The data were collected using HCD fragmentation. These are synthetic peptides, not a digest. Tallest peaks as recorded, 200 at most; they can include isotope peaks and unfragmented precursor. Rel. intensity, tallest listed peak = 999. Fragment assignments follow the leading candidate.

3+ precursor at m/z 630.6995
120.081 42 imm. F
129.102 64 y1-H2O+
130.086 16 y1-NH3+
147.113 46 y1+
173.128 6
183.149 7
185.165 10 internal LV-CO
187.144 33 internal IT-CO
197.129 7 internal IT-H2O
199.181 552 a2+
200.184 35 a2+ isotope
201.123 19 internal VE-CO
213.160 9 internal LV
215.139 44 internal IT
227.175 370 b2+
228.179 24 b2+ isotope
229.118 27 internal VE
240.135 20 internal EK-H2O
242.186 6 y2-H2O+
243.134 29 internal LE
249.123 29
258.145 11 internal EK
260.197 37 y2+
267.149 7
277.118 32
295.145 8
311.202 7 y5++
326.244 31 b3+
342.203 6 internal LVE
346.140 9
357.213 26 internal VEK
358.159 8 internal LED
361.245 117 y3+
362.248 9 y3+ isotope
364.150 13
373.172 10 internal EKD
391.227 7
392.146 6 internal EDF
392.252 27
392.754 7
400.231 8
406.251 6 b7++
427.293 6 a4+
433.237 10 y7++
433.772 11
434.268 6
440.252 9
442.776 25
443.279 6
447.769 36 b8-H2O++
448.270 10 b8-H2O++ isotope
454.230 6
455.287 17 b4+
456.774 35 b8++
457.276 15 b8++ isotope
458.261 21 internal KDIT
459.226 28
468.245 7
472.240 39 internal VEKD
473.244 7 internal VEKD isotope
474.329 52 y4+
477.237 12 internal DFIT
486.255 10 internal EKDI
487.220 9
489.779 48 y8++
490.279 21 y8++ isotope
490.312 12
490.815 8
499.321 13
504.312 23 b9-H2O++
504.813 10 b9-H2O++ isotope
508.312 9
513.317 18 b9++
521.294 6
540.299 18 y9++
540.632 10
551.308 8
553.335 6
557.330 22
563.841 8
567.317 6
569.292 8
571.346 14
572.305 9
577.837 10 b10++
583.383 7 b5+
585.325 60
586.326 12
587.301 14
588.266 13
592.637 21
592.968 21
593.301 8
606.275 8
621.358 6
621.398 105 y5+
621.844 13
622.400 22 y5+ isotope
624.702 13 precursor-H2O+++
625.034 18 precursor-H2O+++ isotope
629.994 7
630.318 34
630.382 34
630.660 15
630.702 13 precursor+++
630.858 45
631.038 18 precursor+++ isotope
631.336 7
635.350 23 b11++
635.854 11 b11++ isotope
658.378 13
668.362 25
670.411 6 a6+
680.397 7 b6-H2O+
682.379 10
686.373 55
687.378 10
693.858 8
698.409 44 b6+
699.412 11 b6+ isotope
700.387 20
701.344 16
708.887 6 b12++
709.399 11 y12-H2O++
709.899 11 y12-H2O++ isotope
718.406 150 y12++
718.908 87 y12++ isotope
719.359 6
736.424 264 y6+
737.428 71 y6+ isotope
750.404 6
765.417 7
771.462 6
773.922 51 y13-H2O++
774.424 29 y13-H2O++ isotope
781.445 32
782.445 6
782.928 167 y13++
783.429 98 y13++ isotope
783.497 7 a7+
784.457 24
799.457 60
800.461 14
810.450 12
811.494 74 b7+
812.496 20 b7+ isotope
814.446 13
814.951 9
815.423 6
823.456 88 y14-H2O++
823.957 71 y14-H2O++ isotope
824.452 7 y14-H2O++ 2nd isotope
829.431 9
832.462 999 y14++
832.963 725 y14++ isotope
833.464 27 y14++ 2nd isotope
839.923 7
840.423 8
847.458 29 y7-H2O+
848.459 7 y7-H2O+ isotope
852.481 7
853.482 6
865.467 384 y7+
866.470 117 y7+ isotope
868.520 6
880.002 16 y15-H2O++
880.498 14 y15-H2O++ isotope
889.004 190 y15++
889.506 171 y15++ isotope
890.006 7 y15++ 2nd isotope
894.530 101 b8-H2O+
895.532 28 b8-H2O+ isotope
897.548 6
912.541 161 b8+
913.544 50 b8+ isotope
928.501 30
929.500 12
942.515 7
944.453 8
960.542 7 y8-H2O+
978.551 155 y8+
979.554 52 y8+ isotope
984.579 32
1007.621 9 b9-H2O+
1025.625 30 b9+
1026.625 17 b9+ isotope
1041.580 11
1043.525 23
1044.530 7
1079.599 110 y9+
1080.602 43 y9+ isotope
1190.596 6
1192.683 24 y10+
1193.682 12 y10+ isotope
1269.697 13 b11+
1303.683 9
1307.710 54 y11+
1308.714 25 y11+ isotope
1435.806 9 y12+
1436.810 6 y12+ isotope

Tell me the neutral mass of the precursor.
1889.077 Da, the result of (m/z minus 1.00728) times 3.

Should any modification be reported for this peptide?
No.

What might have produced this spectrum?
LLVEKDITLEDFITIK (secure)

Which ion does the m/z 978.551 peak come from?
That's y8+ at m/z 978.551, in other words the last 8 residues (LEDFITIK), charge 1+.